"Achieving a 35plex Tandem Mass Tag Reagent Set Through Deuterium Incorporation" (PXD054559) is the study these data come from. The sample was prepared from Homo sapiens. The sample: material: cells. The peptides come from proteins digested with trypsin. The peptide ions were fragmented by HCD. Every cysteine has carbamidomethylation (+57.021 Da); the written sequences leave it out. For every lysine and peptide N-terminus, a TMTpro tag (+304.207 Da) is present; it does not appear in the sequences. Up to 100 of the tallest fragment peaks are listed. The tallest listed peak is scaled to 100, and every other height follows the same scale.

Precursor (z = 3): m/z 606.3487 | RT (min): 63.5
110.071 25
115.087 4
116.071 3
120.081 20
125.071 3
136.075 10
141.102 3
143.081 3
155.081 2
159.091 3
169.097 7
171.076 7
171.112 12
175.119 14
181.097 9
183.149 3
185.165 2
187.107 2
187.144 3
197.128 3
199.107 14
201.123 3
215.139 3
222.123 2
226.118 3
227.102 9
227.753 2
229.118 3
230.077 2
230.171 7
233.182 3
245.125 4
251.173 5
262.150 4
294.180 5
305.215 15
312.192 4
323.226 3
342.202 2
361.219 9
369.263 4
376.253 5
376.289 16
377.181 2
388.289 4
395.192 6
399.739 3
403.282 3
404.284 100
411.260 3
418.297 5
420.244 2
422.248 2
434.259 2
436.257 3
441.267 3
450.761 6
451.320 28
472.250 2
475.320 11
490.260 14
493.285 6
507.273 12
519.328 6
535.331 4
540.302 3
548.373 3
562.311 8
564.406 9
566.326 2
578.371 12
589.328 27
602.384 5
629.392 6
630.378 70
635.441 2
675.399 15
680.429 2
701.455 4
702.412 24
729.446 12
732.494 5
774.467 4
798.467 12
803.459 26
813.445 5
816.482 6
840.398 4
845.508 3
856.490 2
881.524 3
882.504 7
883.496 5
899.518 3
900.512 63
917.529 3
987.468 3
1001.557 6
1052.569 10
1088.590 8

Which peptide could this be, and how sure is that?
- VPQ(+0.98)VSTPTLVEVSR | 98%

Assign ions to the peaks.
404.284 is b1; 630.378 is b3; 900.512 is y8; 589.328 is y5; 803.459 is y7; 702.412 is y6; 376.289 is a1; 305.215 is cleaved tag; 490.260 is y4; 199.107 is int. TP; 175.119 is y1; 798.467 is b5-H2O; 729.446 is b4; 171.112 is int. TP-CO; 181.097 is int. TP-H2O; 361.219 is y3; 227.102 is int. PQ(+0.98); 1088.590 is y10; 169.097 is int. VS-H2O; 882.504 is y8-H2O; 450.761 is y8^2; 1001.557 is y9; 816.482 is b5; 602.384 is a3; 294.180 is int. PTL-H2O; 883.496 is y8-NH3; 312.192 is int. PTL; 245.125 is y2-NH3; 701.455 is a4; 262.150 is y2; 229.118 is int. Q(+0.98)V; 540.302 is int. PTLVE; 441.267 is int. LVEV; 215.139 is int. TL; 197.128 is int. TL-H2O; 917.529 is b6; 899.518 is b6-H2O; 411.260 is int. PTLV; 201.123 is int. Q(+0.98)V-CO; 187.144 is int. TL-CO; 342.202 is int. LVE; 187.107 is int. VS; 472.250 is y4-H2O

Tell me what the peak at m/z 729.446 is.
For m/z 729.446, the assignment is b4: the first 4 residues (VPQV), charge 1+.